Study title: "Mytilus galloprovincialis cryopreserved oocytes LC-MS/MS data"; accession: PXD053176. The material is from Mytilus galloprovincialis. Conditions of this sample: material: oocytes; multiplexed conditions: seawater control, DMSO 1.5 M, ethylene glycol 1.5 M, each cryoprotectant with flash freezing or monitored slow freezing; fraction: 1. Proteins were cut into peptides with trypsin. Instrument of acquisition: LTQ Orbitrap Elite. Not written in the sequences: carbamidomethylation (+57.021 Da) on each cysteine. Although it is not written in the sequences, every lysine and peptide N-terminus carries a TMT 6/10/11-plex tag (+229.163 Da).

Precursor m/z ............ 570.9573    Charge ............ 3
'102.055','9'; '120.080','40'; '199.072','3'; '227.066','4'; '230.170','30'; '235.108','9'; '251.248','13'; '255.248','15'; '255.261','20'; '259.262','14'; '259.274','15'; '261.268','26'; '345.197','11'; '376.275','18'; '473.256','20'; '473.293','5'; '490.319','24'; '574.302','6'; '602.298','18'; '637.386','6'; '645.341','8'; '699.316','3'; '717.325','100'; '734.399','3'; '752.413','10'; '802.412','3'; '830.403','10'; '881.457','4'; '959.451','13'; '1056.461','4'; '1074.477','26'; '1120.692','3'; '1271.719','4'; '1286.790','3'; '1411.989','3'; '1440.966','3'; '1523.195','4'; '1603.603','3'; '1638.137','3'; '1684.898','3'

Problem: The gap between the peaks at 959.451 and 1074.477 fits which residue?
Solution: They sit 115.026 apart, and that matches aspartate (D) (residue mass 115.027).

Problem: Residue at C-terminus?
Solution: Lysine, written K.

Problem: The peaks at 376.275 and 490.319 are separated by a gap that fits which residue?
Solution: The residue mass of asparagine (N) is 114.043, which matches the gap of 114.044.

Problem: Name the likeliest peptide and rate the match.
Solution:
- DQEDLEDFNK (confidence 99%)

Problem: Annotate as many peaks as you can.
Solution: 102.055: Imm-E, 120.080: Imm-F, 230.170: cleaved tag, 345.197: b1, 376.275: y1, 473.256: b2, 473.293: y2-17, 490.319: y2, 574.302: a3, 602.298: b3, 637.386: y3, 699.316: b4-18, 717.325: b4, 734.399: y4-18, 752.413: y4, 802.412: a5, 830.403: b5, 881.457: y5, 959.451: b6, 1056.461: b7-18, 1074.477: b7

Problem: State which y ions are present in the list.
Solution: y1, y2, y3, y4 and y5.

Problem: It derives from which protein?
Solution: Reticulocalbin-3 (MGAL_10B027368, A0A8B6F3F2), residues 157 to 166.

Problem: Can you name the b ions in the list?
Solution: b1, b2, b3, b4, b5, b6 and b7.

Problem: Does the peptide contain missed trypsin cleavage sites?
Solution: Missed cleavages: none.